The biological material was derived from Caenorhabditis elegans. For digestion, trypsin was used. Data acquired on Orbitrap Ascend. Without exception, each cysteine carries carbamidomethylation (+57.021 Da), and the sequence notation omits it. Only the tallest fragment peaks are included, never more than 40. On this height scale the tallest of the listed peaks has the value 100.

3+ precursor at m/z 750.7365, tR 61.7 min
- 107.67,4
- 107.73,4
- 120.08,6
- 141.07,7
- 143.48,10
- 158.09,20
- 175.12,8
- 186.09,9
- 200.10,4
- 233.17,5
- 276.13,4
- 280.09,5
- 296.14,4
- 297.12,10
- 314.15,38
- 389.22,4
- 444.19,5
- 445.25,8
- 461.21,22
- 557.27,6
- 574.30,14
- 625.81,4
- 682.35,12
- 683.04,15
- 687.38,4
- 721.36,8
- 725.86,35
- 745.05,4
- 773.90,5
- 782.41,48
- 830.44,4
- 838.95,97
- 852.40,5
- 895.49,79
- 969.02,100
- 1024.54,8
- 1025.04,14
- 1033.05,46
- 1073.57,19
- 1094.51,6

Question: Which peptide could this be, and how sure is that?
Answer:
* NAQFIIISLRNQMFEVGNR	90%

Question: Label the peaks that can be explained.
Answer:
- 175.12: y1
- 445.25: y4
- 721.36: y6
- 852.40: y7
- 1094.51: y9
- 625.81: y10++
- 682.35: y11++
- 725.86: y12++
- 782.41: y13++
- 895.49: y15++
- 969.02: y16++
- 1033.05: y17++
- 186.09: b2
- 314.15: b3
- 461.21: b4
- 574.30: b5
- 687.38: b6
- 838.95: b14++
- 773.90: y13-NH3++
- 1024.54: y17-NH3++
- 296.14: b3-H2O
- 297.12: b3-NH3
- 444.19: b4-NH3
- 557.27: b5-NH3
- 830.44: b14-NH3++
- 158.09: a2
- 745.05: parent-NH3+++
- 200.10: int. AQ
- 276.13: int. QF
- 389.22: int. QFI
- 120.08: Imm-F
- 1025.04: y17-NH3++ 13C

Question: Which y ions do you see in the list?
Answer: y1, y4, y6, y7, y9, y10, y11, y12, y13, y15, y16 and y17.